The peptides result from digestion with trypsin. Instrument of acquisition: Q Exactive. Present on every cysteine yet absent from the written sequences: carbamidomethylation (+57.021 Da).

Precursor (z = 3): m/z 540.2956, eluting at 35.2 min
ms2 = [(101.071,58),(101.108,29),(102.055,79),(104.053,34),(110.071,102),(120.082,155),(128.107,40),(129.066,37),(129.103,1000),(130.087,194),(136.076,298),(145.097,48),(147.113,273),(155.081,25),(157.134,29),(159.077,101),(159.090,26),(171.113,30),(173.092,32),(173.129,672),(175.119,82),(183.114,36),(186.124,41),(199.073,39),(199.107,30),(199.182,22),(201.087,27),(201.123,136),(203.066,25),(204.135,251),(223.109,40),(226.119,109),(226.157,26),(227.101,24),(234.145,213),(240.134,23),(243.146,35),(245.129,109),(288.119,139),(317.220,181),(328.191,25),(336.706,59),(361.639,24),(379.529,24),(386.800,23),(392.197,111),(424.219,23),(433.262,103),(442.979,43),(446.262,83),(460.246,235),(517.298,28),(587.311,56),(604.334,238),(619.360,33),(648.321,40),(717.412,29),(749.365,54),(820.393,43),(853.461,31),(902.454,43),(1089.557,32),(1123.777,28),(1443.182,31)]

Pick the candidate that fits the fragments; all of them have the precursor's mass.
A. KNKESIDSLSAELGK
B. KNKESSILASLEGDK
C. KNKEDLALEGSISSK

A: KNKESIDSLSAELGK.

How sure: confident, 99%
Peak labels:
147.11	y1 +K
204.14	y2 +G
317.22	y3 +L
446.26	y4 +E
517.30	y5 +A
604.33	y6 +S
717.41	y7 +L
460.25	y9++ +DS
243.15	b2 +KN
186.12	b3++ +K
587.31	b5 +ES
902.45	b8 +IDS
129.10	y1-H2O
130.09	y1-NH3
226.12	b2-NH3
101.11	a1
288.12	internal SAE
102.06	imm. E